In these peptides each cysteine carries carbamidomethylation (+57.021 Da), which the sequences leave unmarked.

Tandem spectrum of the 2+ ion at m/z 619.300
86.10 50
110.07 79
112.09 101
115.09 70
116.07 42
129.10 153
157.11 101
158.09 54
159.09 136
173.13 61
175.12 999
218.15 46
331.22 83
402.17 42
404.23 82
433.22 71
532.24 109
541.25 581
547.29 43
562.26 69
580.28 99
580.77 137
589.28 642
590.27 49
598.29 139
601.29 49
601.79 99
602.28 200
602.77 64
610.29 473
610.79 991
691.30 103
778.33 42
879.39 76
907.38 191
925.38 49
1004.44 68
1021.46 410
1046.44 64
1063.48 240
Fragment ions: y1 at 175.12, y2 at 331.22, y4 at 547.29, y8 2+ at 541.25, b3 at 433.22, b4 at 562.26, b5 at 691.30, b6 at 778.33, b7 at 907.38, b8 at 1063.48, b8 2+ at 532.24, y1-H2O at 157.11, y1-NH3 at 158.09, b8-NH3 at 1046.44, a7 at 879.39, precursor-H2O 2+ at 610.29, precursor-NH3 2+ at 610.79, imm. R-NH3 at 112.09
Possible sequences:
1. RFEEESERR (secure)
Chemical formula: C50H80N18O19; Share of listed intensity explained: 61%; Bond coverage: 7 of 8; Species: Mytilus edulis; Precursor neutral mass: 1236.585 Da; Residues the ladder does not order: F2-E3

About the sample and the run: Sampled organism(s): Mytilus edulis. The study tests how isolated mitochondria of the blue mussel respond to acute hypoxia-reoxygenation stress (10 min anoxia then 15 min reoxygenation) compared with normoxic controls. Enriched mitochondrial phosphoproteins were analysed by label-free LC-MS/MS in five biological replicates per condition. Conditions of this sample: material: digestive gland mitochondria; extract: phosphoprotein enrichment; treatment: hypoxia-reoxygenation (10 min anoxia, 15 min reoxygenation). Protein cleavage by trypsin. Data were collected on Q Exactive.